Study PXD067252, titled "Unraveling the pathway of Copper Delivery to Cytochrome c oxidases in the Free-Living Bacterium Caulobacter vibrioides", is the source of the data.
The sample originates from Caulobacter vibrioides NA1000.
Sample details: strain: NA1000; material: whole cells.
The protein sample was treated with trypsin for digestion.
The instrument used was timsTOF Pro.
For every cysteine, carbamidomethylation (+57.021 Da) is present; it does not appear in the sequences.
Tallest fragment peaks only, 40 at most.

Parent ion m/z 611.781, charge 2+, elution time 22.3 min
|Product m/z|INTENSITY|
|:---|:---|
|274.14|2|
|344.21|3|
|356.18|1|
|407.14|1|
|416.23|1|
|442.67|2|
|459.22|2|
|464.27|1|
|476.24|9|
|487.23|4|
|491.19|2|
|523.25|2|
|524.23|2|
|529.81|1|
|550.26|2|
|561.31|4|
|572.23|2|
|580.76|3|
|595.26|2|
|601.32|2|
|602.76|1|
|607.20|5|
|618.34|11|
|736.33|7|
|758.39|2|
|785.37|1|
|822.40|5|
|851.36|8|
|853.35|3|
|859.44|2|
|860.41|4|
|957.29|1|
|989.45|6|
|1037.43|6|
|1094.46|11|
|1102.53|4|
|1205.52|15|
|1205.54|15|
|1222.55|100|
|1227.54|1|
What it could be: {"KGWDMETAER": "99%"}
Modified residues: none
Formula: C51H79N15O18S
Matched intensity: 58%
Backbone bonds with an ion: 5 of 9
Organism: Caulobacter vibrioides
Observed mass: 1221.547 Da
Ions assigned: a3+ at 344.21, y4-NH3+ at 459.22, y4+ at 476.24, b4+ at 487.23, y6+ at 736.33, y7+ at 851.36, y8+ at 1037.43, y9+ at 1094.46, precursor+ at 1222.55